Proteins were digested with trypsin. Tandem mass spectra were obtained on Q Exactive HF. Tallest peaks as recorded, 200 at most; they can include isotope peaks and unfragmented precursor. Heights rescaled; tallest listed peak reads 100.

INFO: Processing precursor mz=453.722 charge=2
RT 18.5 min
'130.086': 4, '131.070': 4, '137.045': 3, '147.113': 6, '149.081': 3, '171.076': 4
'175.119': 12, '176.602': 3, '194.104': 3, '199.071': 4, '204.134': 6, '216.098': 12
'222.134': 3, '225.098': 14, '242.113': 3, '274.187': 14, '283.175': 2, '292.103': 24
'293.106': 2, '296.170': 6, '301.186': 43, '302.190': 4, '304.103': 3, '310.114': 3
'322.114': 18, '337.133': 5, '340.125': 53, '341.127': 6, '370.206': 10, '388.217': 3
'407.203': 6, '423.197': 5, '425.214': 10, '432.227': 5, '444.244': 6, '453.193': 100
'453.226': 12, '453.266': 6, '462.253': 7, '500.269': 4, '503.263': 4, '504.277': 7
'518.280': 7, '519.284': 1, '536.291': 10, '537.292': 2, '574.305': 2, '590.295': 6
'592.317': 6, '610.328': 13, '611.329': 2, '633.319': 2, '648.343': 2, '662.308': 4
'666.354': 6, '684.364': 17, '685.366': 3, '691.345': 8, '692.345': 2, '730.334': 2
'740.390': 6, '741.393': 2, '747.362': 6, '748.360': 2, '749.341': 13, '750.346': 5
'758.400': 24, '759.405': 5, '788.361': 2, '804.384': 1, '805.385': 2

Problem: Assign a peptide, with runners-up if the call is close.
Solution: TNTSAMPGK
Reliability: 99%
Other candidates: none

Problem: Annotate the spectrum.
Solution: 130.086 is y1-NH3, 147.113 is y1, 199.071 is b2-NH3, 204.134 is y2, 216.098 is b2, 283.175 is y3-H2O, 301.186 is y3, 302.190 is y3 isotope, 432.227 is y4, 503.263 is y5, 590.295 is y6, 691.345 is y7, 692.345 is y7 isotope, 788.361 is y8-NH3, 805.385 is y8